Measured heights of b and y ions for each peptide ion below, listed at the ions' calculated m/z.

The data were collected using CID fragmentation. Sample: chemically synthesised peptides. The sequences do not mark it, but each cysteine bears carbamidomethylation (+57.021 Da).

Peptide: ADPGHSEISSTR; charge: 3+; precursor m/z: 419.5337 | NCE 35
- m/z: 175.1190 Int.: 1 (y1)
- m/z: 182.1030 Int.: 1 (y3^2)
- m/z: 187.0713 Int.: 18 (b2)
- m/z: 225.6190 Int.: 1 (y4^2)
- m/z: 239.6059 Int.: 1 (b5^2)
- m/z: 276.1666 Int.: 1 (y2)
- m/z: 282.1610 Int.: 1 (y5^2)
- m/z: 283.1219 Int.: 1 (b6^2)
- m/z: 284.1241 Int.: 1 (b3)
- m/z: 341.1456 Int.: 1 (b4)
- m/z: 346.6823 Int.: 1 (y6^2)
- m/z: 347.6432 Int.: 1 (b7^2)
- m/z: 363.1987 Int.: 1 (y3)
- m/z: 390.1983 Int.: 2 (y7^2)
- m/z: 404.1852 Int.: 7 (b8^2)
- m/z: 447.7012 Int.: 1 (b9^2)
- m/z: 450.2307 Int.: 6 (y4)
- m/z: 458.7278 Int.: 1 (y8^2)
- m/z: 478.2045 Int.: 1 (b5)
- m/z: 487.2385 Int.: 3 (y9^2)
- m/z: 491.2173 Int.: 1 (b10^2)
- m/z: 535.7649 Int.: 100 (y10^2)
- m/z: 541.7411 Int.: 1 (b11^2)
- m/z: 563.3148 Int.: 1 (y5)
- m/z: 565.2365 Int.: 1 (b6)
- m/z: 593.2784 Int.: 2 (y11^2)
- m/z: 692.3574 Int.: 1 (y6)
- m/z: 694.2791 Int.: 1 (b7)
- m/z: 779.3893 Int.: 1 (y7)
- m/z: 807.3632 Int.: 1 (b8)
- m/z: 894.3952 Int.: 1 (b9)
- m/z: 981.4272 Int.: 1 (b10)

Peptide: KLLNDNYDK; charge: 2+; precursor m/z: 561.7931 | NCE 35
- m/z: 242.1863 Int.: 8 (b2)
- m/z: 262.1397 Int.: 7 (y2)
- m/z: 270.1266 Int.: 1 (y4^2)
- m/z: 327.6401 Int.: 1 (y5^2)
- m/z: 349.6952 Int.: 1 (b6^2)
- m/z: 355.2704 Int.: 6 (b3)
- m/z: 425.2031 Int.: 6 (y3)
- m/z: 431.2269 Int.: 1 (b7^2)
- m/z: 441.2036 Int.: 1 (y7^2)
- m/z: 469.3133 Int.: 3 (b4)
- m/z: 497.7456 Int.: 3 (y8^2)
- m/z: 539.2460 Int.: 51 (y4)
- m/z: 584.3402 Int.: 31 (b5)
- m/z: 654.2729 Int.: 11 (y5)
- m/z: 698.3832 Int.: 4 (b6)
- m/z: 768.3159 Int.: 36 (y6)
- m/z: 861.4465 Int.: 10 (b7)
- m/z: 881.4000 Int.: 92 (y7)
- m/z: 976.4734 Int.: 53 (b8)
- m/z: 994.4840 Int.: 100 (y8)

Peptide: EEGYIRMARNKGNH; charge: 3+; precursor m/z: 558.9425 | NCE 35
- m/z: 156.0768 Int.: 1 (y1)
- m/z: 228.1217 Int.: 1 (y4^2)
- m/z: 259.0925 Int.: 1 (b2)
- m/z: 270.1197 Int.: 1 (y2)
- m/z: 285.1432 Int.: 1 (y5^2)
- m/z: 316.1139 Int.: 1 (b3)
- m/z: 327.1411 Int.: 1 (y3)
- m/z: 363.1937 Int.: 1 (y6^2)
- m/z: 440.2051 Int.: 1 (b7^2)
- m/z: 455.2361 Int.: 3 (y4)
- m/z: 464.2325 Int.: 2 (y8^2)
- m/z: 475.7237 Int.: 1 (b8^2)
- m/z: 479.1772 Int.: 1 (b4)
- m/z: 542.2831 Int.: 17 (y9^2)
- m/z: 569.2791 Int.: 1 (y5)
- m/z: 592.2613 Int.: 1 (b5)
- m/z: 598.8251 Int.: 2 (y10^2)
- m/z: 610.7957 Int.: 2 (b10^2)
- m/z: 674.8431 Int.: 10 (b11^2)
- m/z: 680.3568 Int.: 2 (y11^2)
- m/z: 703.3539 Int.: 5 (b12^2)
- m/z: 708.8675 Int.: 12 (y12^2)
- m/z: 725.3801 Int.: 1 (y6)
- m/z: 748.3624 Int.: 1 (b6)
- m/z: 760.3754 Int.: 100 (b13^2)
- m/z: 773.3888 Int.: 4 (y13^2)
- m/z: 796.4172 Int.: 1 (y7)
- m/z: 879.4029 Int.: 1 (b7)
- m/z: 927.4578 Int.: 1 (y8)
- m/z: 950.4400 Int.: 1 (b8)
- m/z: 1106.5411 Int.: 1 (b9)